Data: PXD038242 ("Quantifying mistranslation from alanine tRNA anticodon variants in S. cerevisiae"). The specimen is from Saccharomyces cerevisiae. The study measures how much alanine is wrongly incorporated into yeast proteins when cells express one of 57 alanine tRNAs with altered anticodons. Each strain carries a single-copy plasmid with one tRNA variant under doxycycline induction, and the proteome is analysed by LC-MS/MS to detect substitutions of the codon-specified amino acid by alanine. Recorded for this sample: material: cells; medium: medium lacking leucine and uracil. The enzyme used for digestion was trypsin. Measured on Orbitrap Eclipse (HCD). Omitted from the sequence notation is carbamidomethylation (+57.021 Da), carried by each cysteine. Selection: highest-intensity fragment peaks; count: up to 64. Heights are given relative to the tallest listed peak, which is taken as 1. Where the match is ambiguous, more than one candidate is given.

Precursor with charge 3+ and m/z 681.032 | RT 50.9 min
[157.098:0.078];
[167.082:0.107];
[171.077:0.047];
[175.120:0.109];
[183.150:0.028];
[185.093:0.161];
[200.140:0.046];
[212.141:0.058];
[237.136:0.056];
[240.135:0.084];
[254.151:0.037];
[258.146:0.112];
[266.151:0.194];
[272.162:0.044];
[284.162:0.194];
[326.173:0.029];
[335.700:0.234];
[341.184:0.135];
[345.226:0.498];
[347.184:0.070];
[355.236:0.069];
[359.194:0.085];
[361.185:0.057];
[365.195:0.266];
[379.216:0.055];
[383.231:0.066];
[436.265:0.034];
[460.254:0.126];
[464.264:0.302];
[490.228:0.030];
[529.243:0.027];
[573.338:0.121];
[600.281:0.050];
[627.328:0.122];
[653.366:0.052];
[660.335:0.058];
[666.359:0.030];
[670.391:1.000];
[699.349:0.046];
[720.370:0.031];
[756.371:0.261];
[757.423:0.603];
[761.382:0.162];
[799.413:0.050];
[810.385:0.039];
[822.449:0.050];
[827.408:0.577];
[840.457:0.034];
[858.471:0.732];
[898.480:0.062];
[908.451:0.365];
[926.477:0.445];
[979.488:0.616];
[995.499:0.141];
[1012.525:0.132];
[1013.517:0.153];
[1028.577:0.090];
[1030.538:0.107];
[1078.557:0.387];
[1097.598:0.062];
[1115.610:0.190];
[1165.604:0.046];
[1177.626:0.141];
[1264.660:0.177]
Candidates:
* NIHVYEAVSK(+42.01)TSPLDK(+42.01)R: fairly high
Calculated monoisotopic mass: 2040.0640 Da | Backbone bonds with an ion: 14 of 16
Ions assigned:
m/z 157.098: int(SP-CO)
m/z 167.082: int(SP-H2O)
m/z 175.120: y1+
m/z 185.093: int(SP)
m/z 200.140: a2+
m/z 237.136: int(HV)
m/z 240.135: int(SK(+42.01)-H2O)
m/z 254.151: int(K(+42.01)T-H2O)
m/z 258.146: int(SK(+42.01))
m/z 272.162: int(K(+42.01)T)
m/z 326.173: int(PLD)
m/z 335.700: y5++
m/z 341.184: int(SK(+42.01)T-H2O)
m/z 345.226: y2+
m/z 347.184: b3-H2O+
m/z 359.194: int(SK(+42.01)T)
m/z 365.195: b3+
m/z 379.216: y6++
m/z 460.254: y3+
m/z 464.264: b4+
m/z 529.243: int(HVYE)
m/z 573.338: y4+
m/z 627.328: b5+
m/z 653.366: y5-NH3+
m/z 670.391: y5+
m/z 756.371: b6+
m/z 757.423: y6+
m/z 799.413: a7+
m/z 810.385: b7-NH3+
m/z 827.408: b7+
m/z 840.457: y7-H2O+
m/z 858.471: y7+
m/z 898.480: y15-H2O++
m/z 926.477: b8+
m/z 995.499: b9-H2O+
m/z 1013.517: b9+
m/z 1028.577: y8+
m/z 1097.598: y9-H2O+
m/z 1115.610: y9+
m/z 1165.604: b10-H2O+